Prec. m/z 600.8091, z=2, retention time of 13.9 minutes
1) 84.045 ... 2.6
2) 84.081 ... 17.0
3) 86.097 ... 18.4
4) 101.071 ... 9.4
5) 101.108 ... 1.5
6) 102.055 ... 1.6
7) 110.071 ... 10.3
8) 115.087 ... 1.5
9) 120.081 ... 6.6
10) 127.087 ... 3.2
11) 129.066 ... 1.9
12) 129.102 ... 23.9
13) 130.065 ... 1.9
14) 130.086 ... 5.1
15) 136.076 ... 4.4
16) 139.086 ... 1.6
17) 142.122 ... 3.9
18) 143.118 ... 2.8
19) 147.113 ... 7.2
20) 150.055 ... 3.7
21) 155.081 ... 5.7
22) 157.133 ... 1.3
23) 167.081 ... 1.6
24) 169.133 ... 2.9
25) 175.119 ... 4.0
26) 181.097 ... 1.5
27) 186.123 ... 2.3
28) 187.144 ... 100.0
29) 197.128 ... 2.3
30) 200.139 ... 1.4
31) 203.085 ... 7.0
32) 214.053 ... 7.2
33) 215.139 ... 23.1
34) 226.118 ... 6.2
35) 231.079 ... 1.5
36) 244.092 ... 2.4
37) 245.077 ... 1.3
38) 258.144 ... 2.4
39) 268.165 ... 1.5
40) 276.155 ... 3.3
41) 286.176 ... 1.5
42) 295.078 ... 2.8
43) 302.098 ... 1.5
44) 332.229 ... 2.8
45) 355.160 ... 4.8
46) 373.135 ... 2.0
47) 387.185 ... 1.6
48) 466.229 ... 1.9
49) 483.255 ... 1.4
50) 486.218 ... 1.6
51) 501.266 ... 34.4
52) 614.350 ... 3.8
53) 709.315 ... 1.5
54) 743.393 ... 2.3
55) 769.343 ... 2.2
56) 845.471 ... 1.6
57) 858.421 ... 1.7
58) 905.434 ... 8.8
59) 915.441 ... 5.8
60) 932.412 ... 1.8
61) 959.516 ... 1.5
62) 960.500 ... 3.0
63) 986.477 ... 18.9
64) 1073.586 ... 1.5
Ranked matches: {"TIAGDQ(+0.98)LPQEK": "near certain"}
Elemental formula: C51H85N13O20 | Calculated monoisotopic mass: 1199.6034 Da | Protein's organism: Coprothermobacter proteolyticus | Measured neutral mass: 1199.604 Da | Order taken from the database: T1-I2, P8-Q9
Fragment annotation:
mz,ion
84.05,imm(E-H2O)
84.08,imm(K-NH3)
86.10,imm(L/I)
101.07,imm(Q)
101.11,imm(K)
102.06,imm(E)
129.07,int. AG
129.10,y1-H2O
130.09,y1-NH3
147.11,y1
187.14,a2
197.13,b2-H2O
215.14,b2
226.12,int. PQ
244.09,int. AGD
245.08,int. DQ(+0.98)
258.14,y2-H2O
268.17,b3-H2O
276.16,y2
286.18,b3
302.10,int. GDQ(+0.98)
355.16,int. PQE
373.14,int. AGDQ(+0.98)
387.19,y3-NH3
483.26,y4-H2O
501.27,y4
614.35,y5
743.39,y6
858.42,y7
915.44,y8
986.48,y9

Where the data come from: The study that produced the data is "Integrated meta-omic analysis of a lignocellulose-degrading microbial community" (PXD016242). Sample conditions: organism: SEM1b microbial consortium (Ruminiclostridium thermocellum, Coprothermobacter proteolyticus, Methanothermobacter thermautotrophicus and others); material: cells from culture; medium: spruce cellulose medium; time: 13 h. Peptides were generated by digestion with trypsin. Run on Q Exactive, fragmented with HCD.